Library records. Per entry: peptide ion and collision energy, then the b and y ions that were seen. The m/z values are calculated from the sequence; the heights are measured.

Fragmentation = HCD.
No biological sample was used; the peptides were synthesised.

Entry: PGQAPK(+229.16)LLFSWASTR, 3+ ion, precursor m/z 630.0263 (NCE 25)
[155.081,4.0%] [b2] [175.119,5.0%] [y1] [283.140,29.0%] [b3] [354.177,28.0%] [b4] [363.199,3.0%] [y3] [404.748,8.0%] [b6^2] [434.236,7.0%] [y4] [461.290,17.0%] [b7^2] [517.832,33.0%] [b8^2] [591.366,13.0%] [b9^2]
[620.315,9.0%] [y5] [634.882,7.0%] [b10^2] [707.347,18.0%] [y6] [719.424,6.0%] [y10^2] [727.922,3.0%] [b11^2] [763.440,3.0%] [b12^2] [767.951,100.0%] [y11^2] [803.469,33.0%] [y12^2] [854.416,44.0%] [y7] [867.499,14.0%] [y13^2]
[896.009,24.0%] [y14^2] [967.500,12.0%] [y8] [1080.584,3.0%] [y9]

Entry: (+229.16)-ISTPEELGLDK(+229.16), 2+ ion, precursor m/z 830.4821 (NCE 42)
[343.254,73.0%] [b1] [376.276,100.0%] [y1] [430.286,65.0%] [b2] [491.303,19.0%] [y2] [531.334,41.0%] [b3] [604.387,9.0%] [y3] [661.408,34.0%] [y4] [757.429,15.0%] [b5] [774.492,20.0%] [y5] [886.472,21.0%] [b6]
[903.535,11.0%] [y6] [1056.578,5.0%] [b8] [1129.630,21.0%] [y8]

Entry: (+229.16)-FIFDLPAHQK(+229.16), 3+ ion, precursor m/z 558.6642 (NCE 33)
[321.200,100.0%] [y3^2] [356.719,11.0%] [y4^2] [376.276,46.0%] [y1] [377.239,9.0%] [b1] [405.245,81.0%] [y5^2] [461.787,97.0%] [y6^2] [490.323,15.0%] [b2] [504.334,81.0%] [y2] [519.301,1.0%] [y7^2] [585.829,9.0%] [b8^2]
[592.835,2.0%] [y8^2] [637.391,5.0%] [b3] [641.393,26.0%] [y3] [649.377,3.0%] [y9^2] [649.858,6.0%] [b9^2] [712.430,17.0%] [y4] [752.418,91.0%] [b4] [809.483,12.0%] [y5] [865.502,37.0%] [b5] [962.555,3.0%] [b6]
[1033.592,19.0%] [b7]

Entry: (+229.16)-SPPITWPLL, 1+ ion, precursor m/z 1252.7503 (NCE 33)
[317.202,49.0%] [b1] [342.239,22.0%] [y3] [414.255,6.0%] [b2] [528.318,9.0%] [y4] [624.392,57.0%] [b4] [725.440,100.0%] [b5] [839.503,7.0%] [y7] [911.519,51.0%] [b6] [936.555,74.0%] [y8] [1121.656,12.0%] [b8]

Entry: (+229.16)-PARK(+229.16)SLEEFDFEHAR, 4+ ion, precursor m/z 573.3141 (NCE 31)
[175.119,35.9%] [y1] [192.111,6.2%] [y3^2] [246.156,6.2%] [y2] [256.632,1.6%] [y4^2] [330.167,12.5%] [y5^2] [333.555,1.6%] [b5^3] [383.215,32.8%] [y3] [414.264,15.6%] [b7^3] [457.278,29.7%] [b8^3] [461.214,3.1%] [y7^2]
[506.301,9.4%] [b9^3] [512.258,20.3%] [y4] [544.643,100.0%] [b10^3] [593.666,10.9%] [b11^3] [620.893,3.1%] [b7^2] [636.680,34.4%] [b12^3] [659.326,31.2%] [y5] [682.367,12.5%] [b13^3] [685.414,12.5%] [b8^2] [706.046,7.8%] [b14^3]
[774.353,12.5%] [y6] [816.461,20.3%] [b10^2] [921.421,6.2%] [y7] [954.517,9.4%] [b12^2] [1050.464,3.1%] [y8]